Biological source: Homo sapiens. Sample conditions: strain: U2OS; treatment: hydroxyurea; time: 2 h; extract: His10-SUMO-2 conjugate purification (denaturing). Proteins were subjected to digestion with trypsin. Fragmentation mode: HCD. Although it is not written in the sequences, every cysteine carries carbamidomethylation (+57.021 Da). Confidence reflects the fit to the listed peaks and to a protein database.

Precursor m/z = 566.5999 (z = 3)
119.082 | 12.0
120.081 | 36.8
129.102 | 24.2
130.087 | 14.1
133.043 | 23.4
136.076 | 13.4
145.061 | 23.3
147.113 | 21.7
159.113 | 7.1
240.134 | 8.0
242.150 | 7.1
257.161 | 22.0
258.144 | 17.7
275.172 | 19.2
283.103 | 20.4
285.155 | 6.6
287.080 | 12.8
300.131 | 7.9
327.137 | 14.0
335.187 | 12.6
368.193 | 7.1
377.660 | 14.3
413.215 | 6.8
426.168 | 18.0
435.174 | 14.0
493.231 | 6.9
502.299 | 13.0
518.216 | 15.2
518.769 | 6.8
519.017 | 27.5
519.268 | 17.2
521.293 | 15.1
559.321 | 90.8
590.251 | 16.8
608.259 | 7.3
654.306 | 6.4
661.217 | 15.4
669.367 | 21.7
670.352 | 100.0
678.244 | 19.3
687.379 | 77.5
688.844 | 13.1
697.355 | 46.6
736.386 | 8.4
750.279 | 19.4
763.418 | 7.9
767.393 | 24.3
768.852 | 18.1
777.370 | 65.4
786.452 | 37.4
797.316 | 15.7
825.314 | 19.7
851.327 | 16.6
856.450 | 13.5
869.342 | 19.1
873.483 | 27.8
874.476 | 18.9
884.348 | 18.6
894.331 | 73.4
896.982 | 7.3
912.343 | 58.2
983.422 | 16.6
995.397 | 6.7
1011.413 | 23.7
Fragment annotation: y1 147.113, y2 275.172, y4 502.299, y5 559.321, y6 687.379, y7 786.452, y8 873.483, y12^2 697.355, y13^2 777.370, b1 145.061, b4 518.216, b5 678.244, b6 825.314, b7 912.343, b8 1011.413, y1-H2O 129.102, y1-NH3 130.087, y2-H2O 257.161, y2-NH3 258.144, y6-NH3 670.352, y8-NH3 856.450, y12-NH3^2 688.844, y13-NH3^2 768.852, b2-H2O 287.080, b5-NH3 661.217, b7-H2O 894.331, a6 797.316, a7 884.348, a8 983.422, internal-LQ 242.150, internal-VQG 285.155, internal-QGN 300.131, internal-QGNL 413.215, imm F 120.081, imm C(cam) 133.043
Assignment: [Carbamyl]-TCGRCFSVQGNLQK
P(correct): 0.99
Chemical formula: C68H112N24O23S2
Calculated mass: 1696.7774 Da
Precursor error: +0.3 ppm
Explained intensity: 72%
Cleavages seen: 11 of 13
Source protein: Zinc finger and BTB domain-containing protein 38 (ZBTB38, Q8NAP3)
Position in protein: 1042-1055
Protein's organism: Homo sapiens
Precursor neutral mass: 1696.778 Da